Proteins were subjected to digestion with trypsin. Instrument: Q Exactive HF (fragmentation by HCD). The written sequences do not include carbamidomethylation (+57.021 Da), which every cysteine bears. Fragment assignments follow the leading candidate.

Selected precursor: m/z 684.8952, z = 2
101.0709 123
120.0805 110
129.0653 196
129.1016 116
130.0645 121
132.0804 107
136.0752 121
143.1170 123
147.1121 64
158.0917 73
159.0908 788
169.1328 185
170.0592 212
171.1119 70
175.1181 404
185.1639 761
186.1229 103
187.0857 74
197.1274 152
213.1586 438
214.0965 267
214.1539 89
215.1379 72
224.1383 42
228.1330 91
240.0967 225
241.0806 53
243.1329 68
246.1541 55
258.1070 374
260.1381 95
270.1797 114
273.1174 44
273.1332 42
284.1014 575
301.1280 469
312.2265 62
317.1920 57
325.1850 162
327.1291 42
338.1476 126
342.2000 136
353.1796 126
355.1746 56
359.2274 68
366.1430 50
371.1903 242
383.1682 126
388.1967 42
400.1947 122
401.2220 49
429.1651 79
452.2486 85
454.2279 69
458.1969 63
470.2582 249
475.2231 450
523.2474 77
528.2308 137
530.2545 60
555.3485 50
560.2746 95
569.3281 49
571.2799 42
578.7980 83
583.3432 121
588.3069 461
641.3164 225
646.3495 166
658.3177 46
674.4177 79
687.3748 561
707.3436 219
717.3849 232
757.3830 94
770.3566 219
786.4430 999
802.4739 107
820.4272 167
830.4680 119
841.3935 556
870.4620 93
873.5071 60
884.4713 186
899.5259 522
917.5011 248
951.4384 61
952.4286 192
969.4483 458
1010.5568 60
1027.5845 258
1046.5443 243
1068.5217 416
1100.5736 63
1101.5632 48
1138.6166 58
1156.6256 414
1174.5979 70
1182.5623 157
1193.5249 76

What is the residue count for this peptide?
The peptide has 12 residues.

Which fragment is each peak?
786.4430  y7
185.1639  a2
687.3748  y6
899.5259  y8
588.3069  y5
475.2231  y4
213.1586  b2
1156.6256  y10
175.1181  y1
1027.5845  y9
470.2582  b4
371.1903  IEQ internal
342.2000  b3
353.1796  IEQ-H2O internal
101.0709  imm Q
400.1947  y3-H2O
583.3432  b5
270.1797  VIG internal
452.2486  b4-H2O
158.0917  y1-NH3
458.1969  y4-NH3
312.2265  IVV internal
1010.5568  y9-NH3
1138.6166  y10-H2O
555.3485  a5
273.1174  y2-NH3
571.2799  y5-NH3

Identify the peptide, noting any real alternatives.
VIEQIVVIGQDR
How sure: almost certain, 99%
Other possibilities: none close

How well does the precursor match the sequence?
With a calculated m/z of 684.8959, the error comes to -1.0 ppm.

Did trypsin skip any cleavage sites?
The peptide contains none.